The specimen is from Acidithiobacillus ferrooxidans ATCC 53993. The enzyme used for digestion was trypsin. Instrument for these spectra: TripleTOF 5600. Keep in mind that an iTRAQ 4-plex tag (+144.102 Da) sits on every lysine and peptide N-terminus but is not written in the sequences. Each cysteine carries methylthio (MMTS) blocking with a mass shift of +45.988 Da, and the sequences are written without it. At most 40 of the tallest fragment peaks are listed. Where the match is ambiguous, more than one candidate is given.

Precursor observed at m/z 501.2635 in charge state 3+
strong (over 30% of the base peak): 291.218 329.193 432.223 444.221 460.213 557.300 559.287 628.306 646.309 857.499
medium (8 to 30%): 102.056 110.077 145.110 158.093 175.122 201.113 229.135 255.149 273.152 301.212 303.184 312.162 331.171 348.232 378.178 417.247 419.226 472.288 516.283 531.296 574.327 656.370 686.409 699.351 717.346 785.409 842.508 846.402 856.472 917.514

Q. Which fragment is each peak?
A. y1 (175.122), y3 (329.193), y4 (444.221), y5 (557.300), y6 (656.370), y7 (785.409), b2 (331.171), b3 (460.213), b4 (559.287), b5 (646.309), b6 (717.346), b7 (846.402), y1-NH3 (158.093), y2-NH3 (255.149), y3-NH3 (312.162), b5-H2O (628.306), b6-H2O (699.351), a2 (303.184), a3 (432.223), immonium E (102.056), tag ion (145.110)

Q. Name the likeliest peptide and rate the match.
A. GEEVSAEVIDGPR - 0.90

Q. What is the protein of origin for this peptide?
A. Ornithine carbamoyltransferase (A4H96_09805, A0A179BFS0), residues 266 to 278; it is shared, with other genes numbering 1.

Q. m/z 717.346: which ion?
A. The ion observed at m/z 717.346 is b6. It represents the first 6 residues (GEEVSA), charge 1+.

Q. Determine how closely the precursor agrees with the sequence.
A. Against the calculated m/z of 501.2587, the error is +9.6 ppm.

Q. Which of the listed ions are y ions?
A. y1, y3, y4, y5, y6 and y7.